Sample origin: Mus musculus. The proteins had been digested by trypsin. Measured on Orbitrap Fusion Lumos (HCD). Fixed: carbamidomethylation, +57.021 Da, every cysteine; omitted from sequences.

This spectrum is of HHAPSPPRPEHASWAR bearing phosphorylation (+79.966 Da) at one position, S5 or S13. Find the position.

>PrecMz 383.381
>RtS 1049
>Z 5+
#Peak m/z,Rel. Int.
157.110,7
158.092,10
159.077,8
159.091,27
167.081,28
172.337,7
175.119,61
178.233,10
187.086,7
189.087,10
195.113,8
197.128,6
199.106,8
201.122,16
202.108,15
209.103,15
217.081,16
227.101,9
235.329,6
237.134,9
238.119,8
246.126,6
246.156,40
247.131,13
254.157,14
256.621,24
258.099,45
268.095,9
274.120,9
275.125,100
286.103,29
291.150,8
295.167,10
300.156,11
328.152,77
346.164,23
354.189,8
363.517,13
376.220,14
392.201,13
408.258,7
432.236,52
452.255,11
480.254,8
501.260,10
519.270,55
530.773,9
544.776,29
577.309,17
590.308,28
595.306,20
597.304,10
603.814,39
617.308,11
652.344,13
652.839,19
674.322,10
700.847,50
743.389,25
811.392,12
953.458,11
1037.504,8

Assigned site S5: HHAPS[Phospho]PPRPEHASWAR. Modification at S5 explains y4 at 519.270, y5 at 590.308 and y10^2+ at 603.814; modification at S13 does not.

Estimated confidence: confident
Interpreted peaks: 157.110: y1-H2O, 158.092: y1-NH3, 159.077: internal AS, 159.091: W immonium, 175.119: y1, 195.113: internal PP, 209.103: internal HA, 227.101: internal PE, 246.126: internal SW-CO, 246.156: y2, 247.131: a2, 256.621: b5-H3PO4^2+, 274.120: internal SW, 275.125: b2, 328.152: b3-H2O, 346.164: b3, 432.236: y3, 480.254: b9-H3PO4^2+, 501.260: y4-H2O, 519.270: y4, 544.776: b10-H3PO4^2+, 577.309: internal PPRPE, 590.308: y5, 595.306: y10-NH3^2+, 603.814: y10^2+, 652.344: y11^2+, 953.458: y8